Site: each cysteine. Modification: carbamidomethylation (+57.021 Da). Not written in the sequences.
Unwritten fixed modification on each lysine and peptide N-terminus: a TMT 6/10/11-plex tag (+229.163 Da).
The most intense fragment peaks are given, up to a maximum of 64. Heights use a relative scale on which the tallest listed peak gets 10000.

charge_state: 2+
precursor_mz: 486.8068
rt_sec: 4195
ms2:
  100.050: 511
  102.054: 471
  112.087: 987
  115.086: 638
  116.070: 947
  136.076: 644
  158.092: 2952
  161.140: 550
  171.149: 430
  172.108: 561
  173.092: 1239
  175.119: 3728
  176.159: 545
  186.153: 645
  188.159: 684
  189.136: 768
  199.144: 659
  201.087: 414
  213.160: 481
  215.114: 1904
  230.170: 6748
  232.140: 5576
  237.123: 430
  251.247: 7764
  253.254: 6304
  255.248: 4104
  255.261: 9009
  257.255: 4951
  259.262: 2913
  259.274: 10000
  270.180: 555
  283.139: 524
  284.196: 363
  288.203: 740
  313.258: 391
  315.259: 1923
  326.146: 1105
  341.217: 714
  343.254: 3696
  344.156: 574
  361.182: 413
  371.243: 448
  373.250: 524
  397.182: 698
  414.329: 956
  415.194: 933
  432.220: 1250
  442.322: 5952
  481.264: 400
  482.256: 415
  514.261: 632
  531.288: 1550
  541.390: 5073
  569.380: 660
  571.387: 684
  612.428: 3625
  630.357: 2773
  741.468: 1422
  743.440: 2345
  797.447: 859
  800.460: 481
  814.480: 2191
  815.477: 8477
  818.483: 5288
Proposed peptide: LVVAEGR
Estimated probability: 0.99
Bond coverage: 6 of 6; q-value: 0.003; Observed mass: 971.599 Da
Labelled peaks: 102.054 [Imm-E], 112.087 [Imm-R-NH3], 158.092 [y1-NH3], 175.119 [y1], 215.114 [y2-NH3], 230.170 [cleaved tag], 232.140 [y2], 270.180 [int. VVA], 315.259 [a1], 343.254 [b1], 344.156 [y3-NH3], 361.182 [y3], 414.329 [a2], 415.194 [y4-NH3], 432.220 [y4], 442.322 [b2], 514.261 [y5-NH3], 531.288 [y5], 541.390 [b3], 612.428 [b4], 630.357 [y6], 741.468 [b5]

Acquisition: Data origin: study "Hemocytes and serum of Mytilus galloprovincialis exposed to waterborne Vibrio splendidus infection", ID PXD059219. The sample originates from Mytilus galloprovincialis. Hemolymph pools centrifuged into hemocytes and serum; urea/thiourea/CHAPS lysis, acetone precipitation, TCEP/IAA, trypsin digestion; TMT-10plex labelling (5 control, 5 infected), high-pH reversed-phase fractionation into 8 fractions; nanoLC-MS/MS on LTQ-Orbitrap Elite. Sample details: run type: fraction series; material: hemocytes; tmt mix: 5 control and 5 Vibrio splendidus infected pools; fraction: high pH fraction 4. The proteins were cleaved with trypsin. Which instrument? LTQ Orbitrap Elite.